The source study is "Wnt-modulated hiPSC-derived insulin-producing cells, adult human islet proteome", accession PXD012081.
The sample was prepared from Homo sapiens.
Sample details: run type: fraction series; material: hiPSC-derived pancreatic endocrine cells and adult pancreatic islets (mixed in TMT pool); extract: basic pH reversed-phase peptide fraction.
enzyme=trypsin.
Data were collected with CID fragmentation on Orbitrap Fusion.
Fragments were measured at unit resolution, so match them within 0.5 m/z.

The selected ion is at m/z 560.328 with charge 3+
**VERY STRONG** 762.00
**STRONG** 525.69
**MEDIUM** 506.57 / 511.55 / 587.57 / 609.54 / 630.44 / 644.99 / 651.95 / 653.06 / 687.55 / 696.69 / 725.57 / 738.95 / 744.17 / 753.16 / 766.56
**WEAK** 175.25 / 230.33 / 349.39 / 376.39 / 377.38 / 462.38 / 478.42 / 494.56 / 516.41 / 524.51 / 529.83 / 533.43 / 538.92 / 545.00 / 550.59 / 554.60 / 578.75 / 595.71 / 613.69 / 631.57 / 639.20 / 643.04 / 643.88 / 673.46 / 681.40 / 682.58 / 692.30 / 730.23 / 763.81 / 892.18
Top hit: (tmt)-FEWK(tmt)PASSLR
ID confidence: confident
Runners-up: n/a
Mods: a TMT 6/10/11-plex tag on the N-terminus and a TMT 6/10/11-plex tag on K4 | Calculated mass: 1677.9608 Da | Bonds covered: 9 of 9 | Protein match: Phosphatidylserine synthase 2 (PTDSS2, Q9BVG9) | Location: 303-312 | Organism: Homo sapiens
Peak identities:
y1	175.25
b1	377.38
y7(2+)	494.56
b2	506.57
b4(2+)	525.69
y5	533.43
y8(2+)	587.57
b6(2+)	609.54
y6	630.44
y6 13C	631.57
y9(2+)	651.95
b7(2+)	653.06
b8-H2O(2+)	687.55
b8(2+)	696.69
b9-H2O(2+)	744.17
b9(2+)	753.16